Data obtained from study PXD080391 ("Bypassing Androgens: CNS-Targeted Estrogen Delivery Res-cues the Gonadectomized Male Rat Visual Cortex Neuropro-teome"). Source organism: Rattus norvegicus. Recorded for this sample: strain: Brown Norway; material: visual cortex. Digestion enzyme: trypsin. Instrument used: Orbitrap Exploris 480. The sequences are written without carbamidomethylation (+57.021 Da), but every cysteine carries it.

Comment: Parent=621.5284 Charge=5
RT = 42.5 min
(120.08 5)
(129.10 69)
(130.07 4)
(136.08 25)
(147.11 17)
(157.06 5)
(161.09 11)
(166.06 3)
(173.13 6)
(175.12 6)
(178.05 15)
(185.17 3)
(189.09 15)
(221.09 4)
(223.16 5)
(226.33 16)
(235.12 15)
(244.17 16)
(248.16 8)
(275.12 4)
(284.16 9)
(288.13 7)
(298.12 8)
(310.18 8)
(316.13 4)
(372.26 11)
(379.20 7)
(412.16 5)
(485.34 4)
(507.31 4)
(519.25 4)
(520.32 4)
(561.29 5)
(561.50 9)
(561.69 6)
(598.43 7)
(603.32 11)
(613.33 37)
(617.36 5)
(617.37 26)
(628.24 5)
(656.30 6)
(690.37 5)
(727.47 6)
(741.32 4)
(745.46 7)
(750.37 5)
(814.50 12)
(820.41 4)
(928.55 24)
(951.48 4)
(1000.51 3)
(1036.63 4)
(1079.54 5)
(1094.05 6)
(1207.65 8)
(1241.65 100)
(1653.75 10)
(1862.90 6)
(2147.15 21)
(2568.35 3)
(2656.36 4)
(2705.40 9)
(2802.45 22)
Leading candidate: TSLPHFHHPETTRPDSNIYKKPPIYK 0.90
Mods: none
Molecular formula: C143H215N39O39
Theoretical neutral mass: 3102.6039 Da
Explained intensity: 40%
Bonds covered: 12 of 25
Precursor neutral mass: 3102.606 Da
Order taken from the database: T1-S2, F6-H7, P9-I18, Y19-K20, P23-I24
Peak assignments: 120.08 is imm F, 129.10 is y_1-H2O, 136.08 is imm Y, 147.11 is y_1, 161.09 is a_2, 189.09 is b_2, 284.16 is b_3-H2O, 310.18 is y_2, 520.32 is y_4, 561.29 is y_23^5, 561.50 is y_23^5 isotope, 561.69 is y_23^5 2nd isotope, 617.37 is y_5, 656.30 is int. PHFHH, 745.46 is y_6, 820.41 is b_7, 1036.63 is y_8, 2147.15 is y_18, 2568.35 is y_21, 2705.40 is y_22, 2802.45 is y_23